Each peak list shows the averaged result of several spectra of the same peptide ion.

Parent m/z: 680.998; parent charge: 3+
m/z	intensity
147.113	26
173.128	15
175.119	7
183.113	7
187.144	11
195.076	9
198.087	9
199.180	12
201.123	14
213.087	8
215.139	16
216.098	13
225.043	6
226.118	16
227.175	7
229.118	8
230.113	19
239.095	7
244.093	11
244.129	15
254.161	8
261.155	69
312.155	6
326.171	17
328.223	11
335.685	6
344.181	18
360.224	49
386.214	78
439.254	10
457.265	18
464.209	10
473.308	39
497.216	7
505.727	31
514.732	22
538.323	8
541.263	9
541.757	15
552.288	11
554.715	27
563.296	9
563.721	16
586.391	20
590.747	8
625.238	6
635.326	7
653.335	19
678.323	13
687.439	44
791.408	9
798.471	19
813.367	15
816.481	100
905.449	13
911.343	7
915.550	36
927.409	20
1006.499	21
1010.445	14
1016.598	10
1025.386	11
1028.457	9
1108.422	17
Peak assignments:
mz,ion
816.48,y(7)
386.21,b(3)
261.16,y(2)
360.22,y(3)
687.44,y(6)
473.31,y(4)
915.55,y(8)
554.72,b(9)-H2O++
147.11,y(1)
514.73,b(9)-H3PO4++
927.41,b(8)-H3PO4
586.39,y(5)
230.11,b(2)
798.47,y(7)-H2O
653.34,b(6)-H3PO4
344.18,internal-ETL
457.27,internal-ETLL
1108.42,b(9)-H2O
326.17,internal-ETL-H2O
215.14,internal-TL
563.72,b(9)++
244.13,y(2)-NH3
173.13,internal-TV-CO
813.37,b(7)-H3PO4
201.12,internal-TV
216.10,internal-NT
199.18,internal-LL-CO
552.29,b(5)-H3PO4
1025.39,b(8)
328.22,internal-TLL
187.14,internal-TL-CO
1016.60,y(9)
464.21,b(8)-H3PO4++
198.09,internal-NT-H2O
1028.46,b(9)-H3PO4
213.09,b(2)-NH3
254.16,internal-RP
229.12,internal-VE
227.18,internal-LL
911.34,b(7)
183.11,internal-TV-H2O
ID: TQRPS(ph)TC(cam)NTVETLLVNK
Certainty: 80%
Could also be: TQRPST(ph)C(cam)NTVETLLVNK, 20%
From protein: Gamma-glutamyl phosphate reductase (proA, P07004)
Protein positions: 247-263
Organism: Escherichia coli

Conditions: Sample source (organism): Escherichia coli. Ions fragmented via HCD.